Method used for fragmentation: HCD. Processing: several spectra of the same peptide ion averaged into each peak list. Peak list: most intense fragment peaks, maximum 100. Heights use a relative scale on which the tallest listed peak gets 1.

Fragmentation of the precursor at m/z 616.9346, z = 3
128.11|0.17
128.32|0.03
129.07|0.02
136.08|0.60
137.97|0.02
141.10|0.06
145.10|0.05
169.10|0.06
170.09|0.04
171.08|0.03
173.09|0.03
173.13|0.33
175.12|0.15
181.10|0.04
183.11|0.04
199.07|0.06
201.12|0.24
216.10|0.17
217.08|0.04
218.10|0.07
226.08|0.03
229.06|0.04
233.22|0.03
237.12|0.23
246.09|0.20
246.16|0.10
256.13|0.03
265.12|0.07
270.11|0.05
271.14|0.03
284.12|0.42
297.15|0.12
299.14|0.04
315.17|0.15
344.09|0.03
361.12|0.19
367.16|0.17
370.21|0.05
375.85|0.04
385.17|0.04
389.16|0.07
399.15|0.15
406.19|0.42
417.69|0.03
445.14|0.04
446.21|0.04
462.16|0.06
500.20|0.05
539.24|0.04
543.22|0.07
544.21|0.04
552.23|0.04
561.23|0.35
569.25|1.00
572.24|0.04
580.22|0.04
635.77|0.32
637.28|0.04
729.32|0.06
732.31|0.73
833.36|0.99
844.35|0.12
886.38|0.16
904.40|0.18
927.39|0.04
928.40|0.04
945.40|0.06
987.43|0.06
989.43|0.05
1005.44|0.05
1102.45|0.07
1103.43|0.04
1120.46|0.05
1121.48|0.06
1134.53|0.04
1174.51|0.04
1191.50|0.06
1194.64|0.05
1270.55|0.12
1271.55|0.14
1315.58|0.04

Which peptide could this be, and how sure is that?
VTNMDPADTATYYC[Carbamidomethyl]AR
Confidence in the match: 99%

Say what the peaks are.
m/z 569.25: y4
m/z 833.36: y6
m/z 732.31: y5
m/z 136.08: imm. Y
m/z 406.19: y3
m/z 284.12: DPA internal
m/z 561.23: b5
m/z 173.13: a2
m/z 635.77: y11-H2O^2
m/z 201.12: b2
m/z 237.12: TY-CO internal
m/z 246.09: NM internal
m/z 361.12: NMD internal
m/z 904.40: y7
m/z 216.10: TN internal
m/z 886.38: y7-H2O
m/z 399.15: DPAD internal
m/z 315.17: b3
m/z 175.12: y1
m/z 1271.55: y11-H2O iso1
m/z 844.35: b8
m/z 297.15: b3-H2O
m/z 1270.55: y11-H2O
m/z 246.16: y2
m/z 265.12: TY internal
m/z 1102.45: y9-H2O
m/z 218.10: NM-CO internal
m/z 543.22: b5-H2O
m/z 389.16: y3-NH3
m/z 1121.48: y9 iso1
m/z 462.16: TNMD internal
m/z 199.07: DT-H2O internal
m/z 169.10: PA internal
m/z 987.43: y8-H2O
m/z 729.32: b7
m/z 1191.50: y10
m/z 141.10: PA-CO internal
m/z 945.40: b9
m/z 1120.46: y9
m/z 145.10: TA-CO internal
m/z 1005.44: y8
m/z 385.17: PADT internal
m/z 928.40: b9-H2O iso1
m/z 183.11: b2-H2O
m/z 446.21: b4
m/z 217.08: DT internal
m/z 1103.43: y9-NH3
m/z 927.39: b9-H2O
m/z 544.21: b5-NH3
m/z 552.23: y4-NH3
m/z 173.09: TA internal